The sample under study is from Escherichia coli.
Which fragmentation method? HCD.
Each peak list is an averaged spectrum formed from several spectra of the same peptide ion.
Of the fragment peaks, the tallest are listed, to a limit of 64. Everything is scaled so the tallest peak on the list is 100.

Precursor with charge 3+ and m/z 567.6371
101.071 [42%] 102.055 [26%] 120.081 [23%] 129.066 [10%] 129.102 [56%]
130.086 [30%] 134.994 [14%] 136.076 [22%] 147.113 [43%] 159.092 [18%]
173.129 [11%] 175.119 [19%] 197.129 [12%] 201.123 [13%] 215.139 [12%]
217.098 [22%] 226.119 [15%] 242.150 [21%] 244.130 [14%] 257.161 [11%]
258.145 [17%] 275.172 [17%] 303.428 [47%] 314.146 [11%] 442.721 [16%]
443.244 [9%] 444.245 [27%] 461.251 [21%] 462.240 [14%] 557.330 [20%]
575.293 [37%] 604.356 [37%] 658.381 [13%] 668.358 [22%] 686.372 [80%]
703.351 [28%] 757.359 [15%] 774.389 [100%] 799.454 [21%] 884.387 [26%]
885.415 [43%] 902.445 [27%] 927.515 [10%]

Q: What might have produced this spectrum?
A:
1) DKSILELQAQNWQK | 0.99

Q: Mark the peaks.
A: {"774.39": "y6", "686.37": "b6", "129.10": "y1-H2O", "885.42": "y7-NH3", "147.11": "y1", "101.07": "imm Q", "575.29": "y4", "130.09": "y1-NH3", "703.35": "y5", "902.45": "y7", "444.25": "b4", "102.06": "imm E", "668.36": "b6-H2O", "461.25": "y3", "242.15": "internal-LQ", "799.45": "b7", "557.33": "b5", "159.09": "imm W", "258.15": "y2-NH3", "275.17": "y2", "757.36": "y6-NH3", "226.12": "b2-H2O", "244.13": "b2", "658.38": "a6", "201.12": "internal-SI", "314.15": "internal-AQN", "257.16": "y2-H2O", "173.13": "internal-SI-CO", "927.52": "b8", "443.24": "y3-H2O"}

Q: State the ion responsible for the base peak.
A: Ion y6 is the peak at m/z 774.389: the last 6 residues (AQNWQK), charge 1+.

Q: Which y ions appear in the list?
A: y1, y2, y3, y4, y5, y6 and y7.